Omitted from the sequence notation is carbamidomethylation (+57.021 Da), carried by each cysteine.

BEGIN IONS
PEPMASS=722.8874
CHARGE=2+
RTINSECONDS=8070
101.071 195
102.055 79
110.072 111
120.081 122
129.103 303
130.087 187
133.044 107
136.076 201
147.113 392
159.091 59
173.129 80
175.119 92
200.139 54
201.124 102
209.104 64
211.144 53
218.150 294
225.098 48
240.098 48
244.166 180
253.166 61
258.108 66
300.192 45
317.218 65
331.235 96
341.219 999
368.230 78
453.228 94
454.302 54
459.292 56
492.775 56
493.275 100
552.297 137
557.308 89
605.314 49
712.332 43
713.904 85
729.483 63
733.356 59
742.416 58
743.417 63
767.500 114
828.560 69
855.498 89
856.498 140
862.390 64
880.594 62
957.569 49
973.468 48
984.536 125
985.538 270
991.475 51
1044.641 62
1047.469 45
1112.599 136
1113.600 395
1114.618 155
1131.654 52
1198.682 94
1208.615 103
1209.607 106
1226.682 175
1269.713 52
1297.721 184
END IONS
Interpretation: GN[Deamidated]GTSM[Oxidation]ISLIIPPK, probability 75%
Precursor neutral mass: 1443.760 Da
Matched peaks:
147.113: y1
244.166: y2
341.219: y3
454.302: y4
767.500: y7
880.594: y8
991.475: b10
129.103: y1-H2O
130.087: y1-NH3
1198.682: y11-NH3
973.468: b10-H2O

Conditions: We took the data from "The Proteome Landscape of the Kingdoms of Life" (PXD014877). Automated in-StageTip (PreOmics iST) lysis, reduction and alkylation at 95 °C, trypsin/LysC digestion; eukaryotic peptides fractionated into 8 high-pH reversed-phase fractions; nanoLC on uPAC micropillar columns, label-free DDA on Q Exactive HF-X. The peptides result from digestion with trypsin. Fragment ions were generated by HCD.